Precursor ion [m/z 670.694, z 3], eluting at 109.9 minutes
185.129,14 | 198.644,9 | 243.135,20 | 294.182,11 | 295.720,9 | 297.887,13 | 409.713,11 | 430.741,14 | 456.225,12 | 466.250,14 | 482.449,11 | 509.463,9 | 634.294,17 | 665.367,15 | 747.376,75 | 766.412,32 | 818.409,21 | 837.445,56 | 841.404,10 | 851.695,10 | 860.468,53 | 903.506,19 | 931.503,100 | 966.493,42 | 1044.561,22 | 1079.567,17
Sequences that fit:
1. ARNEYLLALEATNASVFK: confident, 99%
Mods: none
Molecular formula: C90H144N24O28
Calculated mass: 2009.0582 Da
Cleavages seen: 9 of 17
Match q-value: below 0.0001
Protein match: SLIT-ROBO Rho GTPase-activating protein 2 (Srgap2, Q91Z67)
Position in protein: 249-266
Precursor neutral mass: 2009.060 Da
Order taken from the database: A1-Y5, N13-V16, F17-K18
Ion assignments:
- int LA, 185.129
- int LE, 243.135
- y2, 294.182
- b7++, 430.741
- b8++, 466.250
- b5, 634.294
- y6, 665.367
- b6, 747.376
- y7, 766.412
- y8, 837.445
- b7, 860.468
- a8, 903.506
- b8, 931.503
- y9, 966.493
- y10, 1079.567

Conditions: Species of origin: Mus musculus. The sample was digested using trypsin. Acquisition details: instrument Orbitrap Exploris 480, fragmentation HCD.